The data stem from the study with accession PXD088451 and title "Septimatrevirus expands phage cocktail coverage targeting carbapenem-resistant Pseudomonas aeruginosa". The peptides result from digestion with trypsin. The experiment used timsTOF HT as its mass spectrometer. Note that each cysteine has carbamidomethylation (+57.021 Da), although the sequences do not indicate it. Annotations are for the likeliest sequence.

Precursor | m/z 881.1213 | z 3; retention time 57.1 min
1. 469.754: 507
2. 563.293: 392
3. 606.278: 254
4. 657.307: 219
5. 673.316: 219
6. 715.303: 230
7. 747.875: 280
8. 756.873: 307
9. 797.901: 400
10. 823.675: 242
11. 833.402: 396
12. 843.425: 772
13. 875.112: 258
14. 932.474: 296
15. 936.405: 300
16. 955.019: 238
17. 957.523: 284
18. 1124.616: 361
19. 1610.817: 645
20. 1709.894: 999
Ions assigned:
1709.894: b17
843.425: y16++
1610.817: b16
469.754: b9-H2O++
833.402: y7
1124.616: b11
932.474: y8
747.875: b15-NH3++
875.112: parent-H2O+++
606.278: y5
Call: RVNSEVLSAPATNGDVVVVQTQDDK
Reliability: strong
Modified residues: none | Precursor error: +2.5 ppm | Backbone bonds with an ion: 6 of 24